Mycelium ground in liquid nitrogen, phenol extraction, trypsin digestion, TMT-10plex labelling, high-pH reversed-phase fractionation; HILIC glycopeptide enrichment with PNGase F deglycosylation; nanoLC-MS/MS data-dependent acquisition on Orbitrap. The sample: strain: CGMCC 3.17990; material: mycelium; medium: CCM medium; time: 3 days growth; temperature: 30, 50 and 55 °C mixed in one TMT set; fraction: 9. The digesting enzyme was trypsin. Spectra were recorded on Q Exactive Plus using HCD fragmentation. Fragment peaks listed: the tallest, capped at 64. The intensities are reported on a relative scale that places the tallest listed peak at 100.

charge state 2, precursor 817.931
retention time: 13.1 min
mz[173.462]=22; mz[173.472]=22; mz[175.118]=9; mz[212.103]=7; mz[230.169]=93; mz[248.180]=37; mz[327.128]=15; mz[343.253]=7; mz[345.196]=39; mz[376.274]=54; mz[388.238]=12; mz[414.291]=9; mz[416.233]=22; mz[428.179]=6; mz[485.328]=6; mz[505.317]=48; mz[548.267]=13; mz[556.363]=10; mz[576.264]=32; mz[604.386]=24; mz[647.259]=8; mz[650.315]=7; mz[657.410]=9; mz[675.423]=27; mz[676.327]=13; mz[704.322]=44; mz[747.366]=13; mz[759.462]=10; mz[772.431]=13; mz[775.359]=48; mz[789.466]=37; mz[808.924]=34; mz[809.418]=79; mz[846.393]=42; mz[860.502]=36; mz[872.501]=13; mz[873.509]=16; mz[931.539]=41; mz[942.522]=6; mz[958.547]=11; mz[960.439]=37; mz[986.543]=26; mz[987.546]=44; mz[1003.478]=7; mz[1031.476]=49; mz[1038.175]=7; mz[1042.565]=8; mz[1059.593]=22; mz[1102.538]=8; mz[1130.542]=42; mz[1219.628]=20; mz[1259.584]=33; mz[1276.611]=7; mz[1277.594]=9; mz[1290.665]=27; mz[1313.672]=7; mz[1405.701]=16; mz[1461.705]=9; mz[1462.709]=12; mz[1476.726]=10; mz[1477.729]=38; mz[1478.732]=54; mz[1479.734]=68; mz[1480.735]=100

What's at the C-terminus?
Lysine (K).

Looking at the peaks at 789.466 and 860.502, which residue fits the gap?
Peak-to-peak difference 71.036; matches alanine (A), residue mass 71.037.

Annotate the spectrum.
376.274 [y1]; 505.317 [y2]; 604.386 [y3]; 675.423 [y4]; 789.466 [y5]; 860.502 [y6]; 931.539 [y7]; 1059.593 [y8]; 1219.628 [y9]; 1290.665 [y10]; 345.196 [b1]; 416.233 [b2]; 576.264 [b3]; 704.322 [b4]; 775.359 [b5]; 846.393 [b6]; 960.439 [b7]; 1031.476 [b8]; 1130.542 [b9]; 1259.584 [b10]; 657.410 [y4-H2O]; 1042.565 [y8-NH3]; 388.238 [a2]; 548.267 [a3]; 676.327 [a4]; 747.366 [a5]; 1003.478 [a8]; 808.924 [precursor-H2O++]; 809.418 [precursor-NH3++]; 230.169 [tag ion]

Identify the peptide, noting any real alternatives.
[+229.1629]-DAC[+57.0215]QAANAVEK[+229.1629]
Probability correct: 99%
Close rivals: nothing close

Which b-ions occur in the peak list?
b1, b2, b3, b4, b5, b6, b7, b8, b9 and b10.

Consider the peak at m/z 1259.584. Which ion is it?
That's b10 at m/z 1259.584, in other words the first 10 residues (DACQAANAVE), charge 1+.